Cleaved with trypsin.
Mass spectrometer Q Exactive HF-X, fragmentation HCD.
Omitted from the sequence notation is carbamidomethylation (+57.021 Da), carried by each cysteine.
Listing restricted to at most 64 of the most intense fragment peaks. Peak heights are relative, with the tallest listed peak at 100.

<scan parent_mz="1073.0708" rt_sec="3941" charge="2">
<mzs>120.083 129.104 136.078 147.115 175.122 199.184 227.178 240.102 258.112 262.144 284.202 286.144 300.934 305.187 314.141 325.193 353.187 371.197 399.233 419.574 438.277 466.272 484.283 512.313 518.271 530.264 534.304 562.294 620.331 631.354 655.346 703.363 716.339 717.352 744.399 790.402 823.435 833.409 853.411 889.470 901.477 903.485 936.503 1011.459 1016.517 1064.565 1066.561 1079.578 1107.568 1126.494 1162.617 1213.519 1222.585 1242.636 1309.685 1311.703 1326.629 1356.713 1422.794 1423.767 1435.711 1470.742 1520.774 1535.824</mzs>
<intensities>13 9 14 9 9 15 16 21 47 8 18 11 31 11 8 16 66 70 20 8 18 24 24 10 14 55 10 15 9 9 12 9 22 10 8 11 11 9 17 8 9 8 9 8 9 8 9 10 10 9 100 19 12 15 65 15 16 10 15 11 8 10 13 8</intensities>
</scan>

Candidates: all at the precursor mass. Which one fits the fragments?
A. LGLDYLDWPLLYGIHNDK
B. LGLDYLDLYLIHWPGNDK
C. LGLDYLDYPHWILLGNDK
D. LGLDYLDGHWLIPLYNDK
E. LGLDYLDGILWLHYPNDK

Choose B, LGLDYLDLYLIHWPGNDK. For the b and y ions, the match counts are 7 for A, 14 for B, 7 for C, 7 for D and 7 for E.

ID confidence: 99%
Fragment assignments:
147.115: y1
262.144: y2
530.264: y5
716.339: y6
853.411: y7
1079.578: y9
1242.636: y10
1470.742: y12
1016.517: y17 2+
284.202: b3
399.233: b4
562.294: b5
790.402: b7
903.485: b8
1066.561: b9
129.104: y1-H2O
1064.565: precursor-NH3 2+
286.144: int(GLD)
136.078: immonium Y